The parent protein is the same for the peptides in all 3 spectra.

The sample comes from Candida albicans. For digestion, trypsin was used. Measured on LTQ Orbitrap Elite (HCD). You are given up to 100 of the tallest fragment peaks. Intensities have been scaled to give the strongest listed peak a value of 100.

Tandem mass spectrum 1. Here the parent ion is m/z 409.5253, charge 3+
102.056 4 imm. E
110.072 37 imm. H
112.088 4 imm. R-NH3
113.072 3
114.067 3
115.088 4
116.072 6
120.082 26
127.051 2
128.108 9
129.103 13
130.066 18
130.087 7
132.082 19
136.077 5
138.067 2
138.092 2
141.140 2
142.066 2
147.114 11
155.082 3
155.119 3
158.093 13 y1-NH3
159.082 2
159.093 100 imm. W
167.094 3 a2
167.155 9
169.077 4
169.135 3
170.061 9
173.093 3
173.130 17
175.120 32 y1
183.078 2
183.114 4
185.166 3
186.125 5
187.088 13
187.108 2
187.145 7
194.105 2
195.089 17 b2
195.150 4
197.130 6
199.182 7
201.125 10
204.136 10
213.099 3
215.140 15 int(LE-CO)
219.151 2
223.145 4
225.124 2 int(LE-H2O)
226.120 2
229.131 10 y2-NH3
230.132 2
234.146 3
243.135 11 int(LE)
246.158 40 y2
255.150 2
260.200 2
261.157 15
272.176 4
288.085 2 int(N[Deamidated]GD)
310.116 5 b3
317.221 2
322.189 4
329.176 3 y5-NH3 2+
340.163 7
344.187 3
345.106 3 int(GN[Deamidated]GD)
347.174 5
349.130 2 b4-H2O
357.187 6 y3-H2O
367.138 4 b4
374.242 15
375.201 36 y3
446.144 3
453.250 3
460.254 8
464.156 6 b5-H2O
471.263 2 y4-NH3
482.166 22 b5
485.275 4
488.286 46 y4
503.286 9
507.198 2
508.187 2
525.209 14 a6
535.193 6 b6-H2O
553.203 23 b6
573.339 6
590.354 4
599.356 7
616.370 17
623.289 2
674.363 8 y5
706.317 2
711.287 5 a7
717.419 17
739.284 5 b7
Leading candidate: HGN[Deamidated]GDAWLEAR
Chance of being right: 99%

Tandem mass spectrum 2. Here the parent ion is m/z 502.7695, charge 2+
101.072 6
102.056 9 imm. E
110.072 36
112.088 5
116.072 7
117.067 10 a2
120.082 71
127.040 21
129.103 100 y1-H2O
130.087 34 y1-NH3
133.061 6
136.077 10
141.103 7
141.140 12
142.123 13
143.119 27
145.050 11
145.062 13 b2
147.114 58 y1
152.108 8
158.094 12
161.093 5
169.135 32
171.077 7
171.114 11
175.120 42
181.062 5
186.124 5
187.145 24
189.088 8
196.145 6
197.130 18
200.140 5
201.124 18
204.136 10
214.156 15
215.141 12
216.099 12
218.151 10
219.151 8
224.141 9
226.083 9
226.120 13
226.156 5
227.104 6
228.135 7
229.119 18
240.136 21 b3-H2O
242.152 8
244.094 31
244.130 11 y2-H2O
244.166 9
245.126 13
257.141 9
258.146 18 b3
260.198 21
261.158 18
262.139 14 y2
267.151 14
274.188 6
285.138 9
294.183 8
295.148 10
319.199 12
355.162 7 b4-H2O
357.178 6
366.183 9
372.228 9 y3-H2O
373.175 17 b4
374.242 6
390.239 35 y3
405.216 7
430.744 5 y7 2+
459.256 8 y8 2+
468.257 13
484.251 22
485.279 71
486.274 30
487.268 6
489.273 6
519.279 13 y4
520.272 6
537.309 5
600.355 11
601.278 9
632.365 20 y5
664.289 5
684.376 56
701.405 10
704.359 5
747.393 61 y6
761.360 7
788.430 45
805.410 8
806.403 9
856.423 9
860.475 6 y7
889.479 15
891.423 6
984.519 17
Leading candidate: SGIDLEKDK
Chance of being right: 99%

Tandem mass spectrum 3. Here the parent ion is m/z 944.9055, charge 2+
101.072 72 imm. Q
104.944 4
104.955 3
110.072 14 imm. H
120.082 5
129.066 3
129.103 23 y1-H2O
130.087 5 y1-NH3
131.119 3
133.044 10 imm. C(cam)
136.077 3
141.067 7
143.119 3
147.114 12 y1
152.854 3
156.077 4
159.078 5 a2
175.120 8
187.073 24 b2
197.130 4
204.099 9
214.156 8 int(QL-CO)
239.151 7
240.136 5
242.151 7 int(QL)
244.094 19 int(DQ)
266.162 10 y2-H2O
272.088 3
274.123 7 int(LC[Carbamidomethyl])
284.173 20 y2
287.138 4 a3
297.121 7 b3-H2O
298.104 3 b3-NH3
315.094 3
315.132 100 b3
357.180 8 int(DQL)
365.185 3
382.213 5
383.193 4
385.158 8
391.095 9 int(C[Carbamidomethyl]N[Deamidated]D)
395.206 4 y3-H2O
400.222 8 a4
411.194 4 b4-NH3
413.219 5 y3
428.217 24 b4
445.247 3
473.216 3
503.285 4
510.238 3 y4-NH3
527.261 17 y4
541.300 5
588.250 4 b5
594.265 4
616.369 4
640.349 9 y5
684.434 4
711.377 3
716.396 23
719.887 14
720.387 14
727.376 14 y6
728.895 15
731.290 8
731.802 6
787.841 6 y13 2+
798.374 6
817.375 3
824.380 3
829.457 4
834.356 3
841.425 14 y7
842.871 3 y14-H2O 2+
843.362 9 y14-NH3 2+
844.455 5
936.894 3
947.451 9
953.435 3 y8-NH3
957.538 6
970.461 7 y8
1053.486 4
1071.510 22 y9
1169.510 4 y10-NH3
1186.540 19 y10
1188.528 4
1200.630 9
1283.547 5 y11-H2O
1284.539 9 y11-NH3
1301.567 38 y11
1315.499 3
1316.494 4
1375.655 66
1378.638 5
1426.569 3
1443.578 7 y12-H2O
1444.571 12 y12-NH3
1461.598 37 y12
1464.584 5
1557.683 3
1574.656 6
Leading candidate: ADQLC[Carbamidomethyl]N[Deamidated]DTENSLNEHK
Chance of being right: 98%

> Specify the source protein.
Heat shock protein SSC1, mitochondrial (SSC1, P83784).

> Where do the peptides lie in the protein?
HGNGDAWLEAR (125-135), SGIDLEKDK (272-280), ADQLCNDTENSLNEHK (563-578).

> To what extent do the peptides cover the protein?
Out of 648 residues, 36; that is 6%.